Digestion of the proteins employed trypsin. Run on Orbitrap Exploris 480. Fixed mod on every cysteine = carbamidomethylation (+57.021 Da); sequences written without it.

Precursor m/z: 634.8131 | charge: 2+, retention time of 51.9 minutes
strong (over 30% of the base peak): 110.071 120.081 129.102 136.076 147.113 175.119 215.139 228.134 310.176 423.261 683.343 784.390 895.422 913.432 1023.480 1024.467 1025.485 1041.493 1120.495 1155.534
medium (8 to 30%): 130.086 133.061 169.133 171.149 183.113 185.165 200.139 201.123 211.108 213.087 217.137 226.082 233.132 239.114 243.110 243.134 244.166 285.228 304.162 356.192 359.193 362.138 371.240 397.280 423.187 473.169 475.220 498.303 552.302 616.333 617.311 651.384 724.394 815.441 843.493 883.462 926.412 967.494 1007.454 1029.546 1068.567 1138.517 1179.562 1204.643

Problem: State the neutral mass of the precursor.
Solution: The m/z less the proton mass (1.00728), all multiplied by 2, is 1267.612 Da.

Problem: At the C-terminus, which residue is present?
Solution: Lysine (K).

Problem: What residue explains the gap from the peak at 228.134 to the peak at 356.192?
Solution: That is a gap of 128.058, so it matches glutamine (Q) (residue mass 128.059).

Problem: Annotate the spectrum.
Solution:
y1+ +K	147.11
y2+ +Y	310.18
y3+ +L	423.26
y4+ +E	552.30
y5+ +M	683.34
y6+ +T	784.39
y7+ +E	913.43
y8+ +Q	1041.49
y9+ +N	1155.53
b2+ +LN	228.13
b3+ +Q	356.19
y1-H2O+	129.10
y1-NH3+	130.09
y7-H2O+	895.42
y8-H2O+	1023.48
y8-NH3+	1024.47
y9-NH3+	1138.52
b2-NH3+	211.11
a2+	200.14
internal EL-CO	215.14
internal NQ	243.11
internal EL	243.13
internal ETM	362.14
internal TMEL	475.22
Imm-Y	136.08

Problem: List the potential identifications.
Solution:
1. LNQETMELYK | 0.99

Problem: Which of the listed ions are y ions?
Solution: y1, y2, y3, y4, y5, y6, y7, y8 and y9.

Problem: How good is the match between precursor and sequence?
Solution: A theoretical m/z of 634.8132 puts the error at -0.2 ppm.

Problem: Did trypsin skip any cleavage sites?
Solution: None present.